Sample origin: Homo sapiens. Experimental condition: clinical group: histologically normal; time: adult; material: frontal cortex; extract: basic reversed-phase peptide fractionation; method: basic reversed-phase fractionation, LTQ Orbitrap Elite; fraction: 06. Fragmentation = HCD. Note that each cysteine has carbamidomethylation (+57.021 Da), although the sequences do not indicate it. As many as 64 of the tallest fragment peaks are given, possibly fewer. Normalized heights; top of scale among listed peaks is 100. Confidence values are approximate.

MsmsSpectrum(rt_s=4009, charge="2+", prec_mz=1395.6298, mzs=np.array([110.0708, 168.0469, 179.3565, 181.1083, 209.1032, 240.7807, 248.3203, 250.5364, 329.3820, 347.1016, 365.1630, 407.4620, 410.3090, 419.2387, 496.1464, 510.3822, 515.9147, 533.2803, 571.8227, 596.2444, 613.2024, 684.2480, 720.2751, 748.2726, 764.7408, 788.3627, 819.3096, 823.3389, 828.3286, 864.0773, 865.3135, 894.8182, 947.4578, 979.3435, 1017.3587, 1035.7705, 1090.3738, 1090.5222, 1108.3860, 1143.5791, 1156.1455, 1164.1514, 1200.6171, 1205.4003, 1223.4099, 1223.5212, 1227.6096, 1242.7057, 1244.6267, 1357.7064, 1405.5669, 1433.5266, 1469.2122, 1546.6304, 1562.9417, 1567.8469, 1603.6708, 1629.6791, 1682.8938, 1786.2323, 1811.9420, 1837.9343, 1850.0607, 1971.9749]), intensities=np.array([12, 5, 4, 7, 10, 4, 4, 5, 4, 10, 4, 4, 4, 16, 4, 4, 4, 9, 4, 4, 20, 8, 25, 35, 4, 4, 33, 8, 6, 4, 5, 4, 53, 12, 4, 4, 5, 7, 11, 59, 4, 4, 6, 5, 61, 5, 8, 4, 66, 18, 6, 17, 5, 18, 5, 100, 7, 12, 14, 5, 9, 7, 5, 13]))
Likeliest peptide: TYCDAHACEDPLITPVPTSENPFR
Conf.: 0.99
Precursor error: +0.9 ppm | Bonds covered: 12 of 23 | Neutral mass: 2789.245 Da
Ions assigned: y14 = 1567.85 | y11 = 1244.63 | b10 = 1223.41 | y10 = 1143.58 | y8 = 947.46 | b6 = 748.27 | b7 = 819.31 | a6 = 720.28 | b13 = 1546.63 | y12 = 1357.71 | b12 = 1433.53 | y3 = 419.24 | y15 = 1682.89 | y17 = 1971.97 | b8 = 979.34 | imm(H) = 110.07 | b14-H2O = 1629.68 | b9 = 1108.39 | int(AH) = 209.10 | int(CDA) = 347.10 | y4 = 533.28 | y16 = 1811.94 | y11-NH3 = 1227.61 | y19^2 = 1090.52 | int(AH-CO) = 181.11 | b10-H2O = 1205.40 | b9-H2O = 1090.37